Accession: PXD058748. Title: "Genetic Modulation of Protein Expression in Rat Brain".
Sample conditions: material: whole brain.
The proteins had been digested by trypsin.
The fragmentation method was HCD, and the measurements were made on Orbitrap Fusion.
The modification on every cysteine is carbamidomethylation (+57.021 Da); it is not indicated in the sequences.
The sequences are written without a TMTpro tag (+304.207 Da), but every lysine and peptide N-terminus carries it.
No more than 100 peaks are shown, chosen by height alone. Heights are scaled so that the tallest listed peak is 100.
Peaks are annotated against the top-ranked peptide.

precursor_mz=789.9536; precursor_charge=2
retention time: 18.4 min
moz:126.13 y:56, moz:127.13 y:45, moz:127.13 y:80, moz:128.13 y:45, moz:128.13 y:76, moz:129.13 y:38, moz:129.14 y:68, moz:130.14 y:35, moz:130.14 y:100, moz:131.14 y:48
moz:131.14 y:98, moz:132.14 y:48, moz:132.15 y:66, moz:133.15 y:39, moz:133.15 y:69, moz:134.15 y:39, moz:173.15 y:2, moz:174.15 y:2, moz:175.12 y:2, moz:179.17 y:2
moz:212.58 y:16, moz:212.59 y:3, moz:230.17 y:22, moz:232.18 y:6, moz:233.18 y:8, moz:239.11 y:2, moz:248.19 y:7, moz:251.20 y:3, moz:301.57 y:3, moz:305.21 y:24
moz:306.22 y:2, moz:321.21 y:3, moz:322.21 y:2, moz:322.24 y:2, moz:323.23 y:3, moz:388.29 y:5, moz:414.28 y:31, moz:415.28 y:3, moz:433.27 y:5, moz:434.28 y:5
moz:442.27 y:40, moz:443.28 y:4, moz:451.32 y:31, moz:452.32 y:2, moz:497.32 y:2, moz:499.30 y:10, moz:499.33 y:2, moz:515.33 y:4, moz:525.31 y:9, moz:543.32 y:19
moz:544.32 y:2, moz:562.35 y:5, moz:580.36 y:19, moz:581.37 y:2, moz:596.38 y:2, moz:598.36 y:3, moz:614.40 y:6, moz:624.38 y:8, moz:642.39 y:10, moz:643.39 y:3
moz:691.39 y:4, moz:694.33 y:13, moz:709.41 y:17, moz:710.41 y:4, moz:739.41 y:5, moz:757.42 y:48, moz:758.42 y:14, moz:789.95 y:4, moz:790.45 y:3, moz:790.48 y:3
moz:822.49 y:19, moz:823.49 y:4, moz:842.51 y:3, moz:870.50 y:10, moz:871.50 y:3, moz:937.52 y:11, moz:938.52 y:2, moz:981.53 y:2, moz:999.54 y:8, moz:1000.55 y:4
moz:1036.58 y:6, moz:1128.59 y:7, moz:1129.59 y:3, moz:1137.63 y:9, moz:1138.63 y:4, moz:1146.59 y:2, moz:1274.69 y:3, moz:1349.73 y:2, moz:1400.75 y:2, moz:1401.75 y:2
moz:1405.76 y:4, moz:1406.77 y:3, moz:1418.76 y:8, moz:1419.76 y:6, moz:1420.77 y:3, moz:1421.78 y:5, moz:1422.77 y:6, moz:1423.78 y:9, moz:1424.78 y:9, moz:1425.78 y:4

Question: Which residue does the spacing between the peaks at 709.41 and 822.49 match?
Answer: A difference of 113.08 is observed; it matches leucine or isoleucine (L/I), residue mass 113.08.

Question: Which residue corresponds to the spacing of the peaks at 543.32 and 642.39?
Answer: Gap: 99.07 | Match: valine (V) | Residue mass: 99.07

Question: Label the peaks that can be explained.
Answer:
* 451.32 = y1 +K
* 580.36 = y2 +E
* 709.41 = y3 +E
* 822.49 = y4 +I
* 937.52 = y5 +D
* 1036.58 = y6 +V
* 1137.63 = y7 +T
* 442.27 = b1 +H
* 543.32 = b2 +T
* 642.39 = b3 +V
* 757.42 = b4 +D
* 870.50 = b5 +I
* 999.54 = b6 +E
* 1128.59 = b7 +E
* 562.35 = y2-H2O
* 691.39 = y3-H2O
* 525.31 = b2-H2O
* 624.38 = b3-H2O
* 739.41 = b4-H2O
* 981.53 = b6-H2O
* 414.28 = a1
* 515.33 = a2
* 614.40 = a3
* 842.51 = a5
* 789.95 = prec++
* 305.21 = cleaved tag
* 126.13 = reporter
* 127.13 = reporter
* 127.13 = reporter
* 128.13 = reporter
* 128.13 = reporter
* 129.13 = reporter
* 129.14 = reporter
* 130.14 = reporter
* 130.14 = reporter
* 131.14 = reporter
* 131.14 = reporter
* 132.14 = reporter
* 132.15 = reporter
* 133.15 = reporter
* 133.15 = reporter
* 134.15 = reporter
* 306.22 = cleaved tag 13C
* 415.28 = a1 13C
* 443.28 = b1 13C
* 452.32 = y1 13C
* 544.32 = b2 13C
* 581.37 = y2 13C
* 643.39 = b3 13C
* 710.41 = y3 13C
* 758.42 = b4 13C
* 790.45 = prec++ 13C
* 823.49 = y4 13C
* 871.50 = b5 13C
* 938.52 = y5 13C
* 1000.55 = b6 13C
* 1129.59 = b7 13C
* 1138.63 = y7 13C

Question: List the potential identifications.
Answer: HTVDIEEK
Certainty: confident
Competing matches: none

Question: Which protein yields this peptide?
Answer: Septin-5 (Septin5, Q9JJM9), residues 91 to 98 (shared; other genes: 1).

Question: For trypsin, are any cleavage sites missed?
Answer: Missed sites: 0.

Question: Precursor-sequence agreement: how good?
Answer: m/z (calc) = 789.9528; error = +1.0 ppm.

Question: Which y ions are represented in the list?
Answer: y1, y2, y3, y4, y5, y6 and y7.